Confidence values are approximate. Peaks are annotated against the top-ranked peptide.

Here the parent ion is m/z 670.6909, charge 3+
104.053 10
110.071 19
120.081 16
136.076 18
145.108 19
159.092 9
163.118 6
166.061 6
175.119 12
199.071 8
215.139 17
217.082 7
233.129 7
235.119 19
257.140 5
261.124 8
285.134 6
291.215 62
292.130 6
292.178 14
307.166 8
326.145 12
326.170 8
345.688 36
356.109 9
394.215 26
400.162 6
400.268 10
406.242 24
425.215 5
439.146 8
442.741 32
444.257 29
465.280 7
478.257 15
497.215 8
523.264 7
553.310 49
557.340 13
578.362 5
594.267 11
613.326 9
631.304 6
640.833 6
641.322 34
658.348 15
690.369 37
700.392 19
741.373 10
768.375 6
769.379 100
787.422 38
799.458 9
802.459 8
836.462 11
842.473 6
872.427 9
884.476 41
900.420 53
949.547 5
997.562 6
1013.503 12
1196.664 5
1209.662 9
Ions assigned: 104.053 imm M, 110.071 imm H, 120.081 imm F, 136.076 imm Y, 145.108 tag ion, 159.092 imm W, 235.119 internal PH, 257.140 internal HF-CO, 285.134 internal HF, 291.215 y1+, 292.130 internal YQ, 292.178 b1+, 345.688 y4++, 394.215 y5++, 400.162 internal HFD, 406.242 y2+, 442.741 y6++, 478.257 b2+, 497.215 internal PHFD, 553.310 y3+, 594.267 internal PPHFD, 613.326 a3+, 641.322 b3+, 690.369 y4+, 769.379 b4+, 787.422 y5+, 872.427 a5+, 884.476 y6+, 900.420 b5+, 997.562 y7+, 1013.503 b6+
First choice: (+144.10)-FWYQMILPPHFDK(+144.10) - 0.99
Chemical formula: C94[13C]6H140N20[15N]2O20S
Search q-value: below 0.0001
Protein: Dipeptidyl peptidase 4 (Dpp4, P28843)
Measured neutral mass: 2009.051 Da
Residues whose order the peaks leave open: none

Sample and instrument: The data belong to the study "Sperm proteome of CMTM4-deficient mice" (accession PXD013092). The sample analysed here came from Mus musculus. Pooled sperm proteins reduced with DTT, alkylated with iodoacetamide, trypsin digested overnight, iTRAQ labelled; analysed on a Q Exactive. Sample conditions: material: sperm; itraq mix: Cmtm4 knockout and wild type. Proteins were cut into peptides with trypsin. Spectra from Q Exactive.